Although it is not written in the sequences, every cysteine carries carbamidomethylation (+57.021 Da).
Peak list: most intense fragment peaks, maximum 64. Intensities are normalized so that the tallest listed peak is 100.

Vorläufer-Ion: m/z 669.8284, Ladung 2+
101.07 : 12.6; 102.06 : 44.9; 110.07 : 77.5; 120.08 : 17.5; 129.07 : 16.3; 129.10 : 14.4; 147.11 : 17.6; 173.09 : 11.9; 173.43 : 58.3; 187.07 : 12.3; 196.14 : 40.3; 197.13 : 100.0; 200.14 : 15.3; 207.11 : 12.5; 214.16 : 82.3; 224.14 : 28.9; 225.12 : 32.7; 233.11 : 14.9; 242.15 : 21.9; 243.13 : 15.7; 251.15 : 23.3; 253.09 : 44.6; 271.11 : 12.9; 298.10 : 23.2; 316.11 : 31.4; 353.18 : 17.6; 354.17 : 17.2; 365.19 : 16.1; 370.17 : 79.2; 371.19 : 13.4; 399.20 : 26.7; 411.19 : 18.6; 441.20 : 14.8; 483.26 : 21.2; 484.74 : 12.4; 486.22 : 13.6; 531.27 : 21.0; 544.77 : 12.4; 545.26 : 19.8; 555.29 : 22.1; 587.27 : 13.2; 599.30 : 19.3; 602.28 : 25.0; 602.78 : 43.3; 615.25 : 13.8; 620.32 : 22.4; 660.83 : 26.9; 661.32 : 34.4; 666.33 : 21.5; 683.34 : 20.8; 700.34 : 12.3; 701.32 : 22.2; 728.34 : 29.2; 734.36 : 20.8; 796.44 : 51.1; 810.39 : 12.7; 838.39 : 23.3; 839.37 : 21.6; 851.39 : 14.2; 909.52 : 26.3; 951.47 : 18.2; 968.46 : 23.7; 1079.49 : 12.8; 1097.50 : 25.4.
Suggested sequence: QLESFNHLHDV
Probability correct: 0.99
Modified residues: none
Monoisotopic mass: 1337.6364 Da
Precursor mass error: +4.4 ppm
Matched intensity: 58%
Bond coverage: 7 of 10
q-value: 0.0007
Fragment matches: 214.16 is a2, 370.17 is y3, 110.07 is H immonium, 102.06 is E immonium, 253.09 is int(HD), 602.78 is b10-17^2, 661.32 is p-17^2, 225.12 is b2-17, 224.14 is b2-18, 660.83 is p-18^2, 1097.50 is y9, 602.28 is b10-18^2, 968.46 is y8, 251.15 is int(HL), 838.39 is b7-18, 620.32 is y5, 701.32 is b6-18, 242.15 is b2, 839.37 is b7-17, 483.26 is y4, 734.36 is y6, 545.26 is b9-17^2, 951.47 is b8-18, 353.18 is b3-18, 120.08 is F immonium, 354.17 is b3-17, 243.13 is int(LE), 233.11 is y2, 441.20 is b4-17, 486.22 is int(SFNH), 371.19 is b3, 1079.49 is y9-18, 101.07 is a1, 484.74 is y8^2, 544.77 is b9-18^2

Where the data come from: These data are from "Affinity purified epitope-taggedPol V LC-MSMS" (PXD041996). Organism of origin: Arabidopsis thaliana. Sample conditions: strain: T87 cell line; material: cultured cells; genotype: stably expressing 3xFLAG-10xHis-NRPE1 and GFP; extract: anti-FLAG affinity purified Pol V complex; medium: JPL3 medium. Protease used: trypsin. Acquired on Q Exactive with HCD.